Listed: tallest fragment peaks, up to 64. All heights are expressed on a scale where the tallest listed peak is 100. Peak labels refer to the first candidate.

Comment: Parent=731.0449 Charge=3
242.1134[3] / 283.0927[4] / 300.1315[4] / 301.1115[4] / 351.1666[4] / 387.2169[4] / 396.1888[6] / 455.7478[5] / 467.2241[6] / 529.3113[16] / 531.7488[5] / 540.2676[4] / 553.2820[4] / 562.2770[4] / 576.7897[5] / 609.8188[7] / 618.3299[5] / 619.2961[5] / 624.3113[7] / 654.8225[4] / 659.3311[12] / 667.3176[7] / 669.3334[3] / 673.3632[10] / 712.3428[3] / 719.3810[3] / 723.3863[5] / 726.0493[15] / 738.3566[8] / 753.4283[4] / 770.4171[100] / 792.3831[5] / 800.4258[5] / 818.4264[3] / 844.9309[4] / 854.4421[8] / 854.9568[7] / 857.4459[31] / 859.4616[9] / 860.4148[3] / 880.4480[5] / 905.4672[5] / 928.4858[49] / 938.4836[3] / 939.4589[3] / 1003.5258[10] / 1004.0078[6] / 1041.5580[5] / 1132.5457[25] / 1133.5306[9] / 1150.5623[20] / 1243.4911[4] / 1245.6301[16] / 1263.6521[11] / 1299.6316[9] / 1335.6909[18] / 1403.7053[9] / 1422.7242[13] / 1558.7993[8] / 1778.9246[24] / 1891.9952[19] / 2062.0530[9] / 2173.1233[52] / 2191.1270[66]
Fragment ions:
- 529.3113: y5+
- 673.3632: y7+
- 770.4171: y8+
- 857.4459: y9+
- 928.4858: y10+
- 1041.5580: y11+
- 854.4421: y18++
- 1778.9246: y19+
- 1891.9952: y20+
- 1003.5258: y21++
- 300.1315: b3+
- 540.2676: b11++
- 1150.5623: b12+
- 1263.6521: b13+
- 880.4480: b19++
- 455.7478: y10-H2O++
- 396.1888: b4-NH3+
- 467.2241: b5-NH3+
- 553.2820: b6-H2O+
- 723.3863: b8-H2O+
- 531.7488: b11-NH3++
- 1132.5457: b12-H2O+
- 1133.5306: b12-NH3+
- 1245.6301: b13-H2O+
- 659.3311: b14-NH3++
- 1403.7053: b15-H2O+
- 2191.1270: precursor+
- 242.1134: internal SPG
Possible sequences:
* QGNLASGLHSNAIASPGSPSLGR [99%]
Molecular formula: C91H151N31O32
Theoretical neutral mass: 2190.1141 Da
Cleavages seen: 12 of 22
Source protein: Tensin-1 (TNS1, Q9HBL0)
Location: 1384-1406
Organism: Homo sapiens
Peptide ends: one end was not made by the enzyme
Order not shown by the fragments: Q1-G2, S6-N11, G17-S18, S20-R23

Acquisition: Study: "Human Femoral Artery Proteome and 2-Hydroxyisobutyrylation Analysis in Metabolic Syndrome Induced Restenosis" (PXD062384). Biological source: Homo sapiens. Tissue ground in liquid nitrogen, lysed in Triton X-100 buffer with protease inhibitors, acetone precipitated, trypsin digested, reduced and alkylated, desalted on Strata X SPE; Khib peptide enrichment for the modification analysis; timsTOF Pro LC-MS/MS. The protease here was trypsin. Instrument | timsTOF Pro. The peak lists were processed by MaxQuant, which moves fragments of known charge to their 1+ m/z.